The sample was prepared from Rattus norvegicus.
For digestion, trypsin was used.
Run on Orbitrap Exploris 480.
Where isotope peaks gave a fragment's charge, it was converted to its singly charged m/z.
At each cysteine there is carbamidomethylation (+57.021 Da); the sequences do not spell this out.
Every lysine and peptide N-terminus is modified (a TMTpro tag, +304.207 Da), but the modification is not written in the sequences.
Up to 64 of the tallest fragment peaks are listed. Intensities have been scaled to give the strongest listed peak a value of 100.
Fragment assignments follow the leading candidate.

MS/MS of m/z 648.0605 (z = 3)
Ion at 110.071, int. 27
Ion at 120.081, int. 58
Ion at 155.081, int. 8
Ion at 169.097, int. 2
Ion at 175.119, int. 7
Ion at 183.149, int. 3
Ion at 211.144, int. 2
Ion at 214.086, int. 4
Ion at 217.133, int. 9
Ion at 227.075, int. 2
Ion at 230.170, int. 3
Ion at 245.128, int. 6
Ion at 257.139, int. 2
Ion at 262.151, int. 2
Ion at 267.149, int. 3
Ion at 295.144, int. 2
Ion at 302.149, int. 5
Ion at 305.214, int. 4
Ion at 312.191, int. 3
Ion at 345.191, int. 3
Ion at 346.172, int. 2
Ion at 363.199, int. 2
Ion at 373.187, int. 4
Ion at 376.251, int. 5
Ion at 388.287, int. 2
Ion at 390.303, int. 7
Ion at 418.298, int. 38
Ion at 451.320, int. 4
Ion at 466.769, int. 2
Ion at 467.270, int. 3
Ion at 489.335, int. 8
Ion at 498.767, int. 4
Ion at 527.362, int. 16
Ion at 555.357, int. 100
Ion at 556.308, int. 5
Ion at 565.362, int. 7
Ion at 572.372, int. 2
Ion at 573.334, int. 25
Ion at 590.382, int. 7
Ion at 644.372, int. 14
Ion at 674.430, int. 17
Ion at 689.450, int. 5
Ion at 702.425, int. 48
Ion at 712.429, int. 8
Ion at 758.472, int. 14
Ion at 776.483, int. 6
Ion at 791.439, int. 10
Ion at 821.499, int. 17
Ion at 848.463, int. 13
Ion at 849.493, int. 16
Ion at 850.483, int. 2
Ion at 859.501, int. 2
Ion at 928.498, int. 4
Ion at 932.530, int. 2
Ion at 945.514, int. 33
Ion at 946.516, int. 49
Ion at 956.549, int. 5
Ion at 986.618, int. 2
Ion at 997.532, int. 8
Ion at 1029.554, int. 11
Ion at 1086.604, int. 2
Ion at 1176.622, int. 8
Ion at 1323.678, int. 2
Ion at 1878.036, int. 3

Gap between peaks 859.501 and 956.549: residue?
Measured gap 97.048 versus residue mass 97.053: a match to proline (P).

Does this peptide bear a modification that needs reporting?
Modifications to report: none.

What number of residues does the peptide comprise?
Residues: 12.

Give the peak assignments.
451.320 is y1 +K | 565.362 is y2 +N | 712.429 is y3 +F | 859.501 is y4 +F | 956.549 is y5 +P | 376.251 is b1 +A | 489.335 is b2 +I | 590.382 is b3 +T | 689.450 is b4 +V | 776.483 is b5 +S | 986.618 is b7 +PI | 572.372 is b3-H2O | 758.472 is b5-H2O | 120.081 is imm. F | 305.214 is tag ion

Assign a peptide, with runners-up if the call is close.
* AITVSPIPFFNK | 99%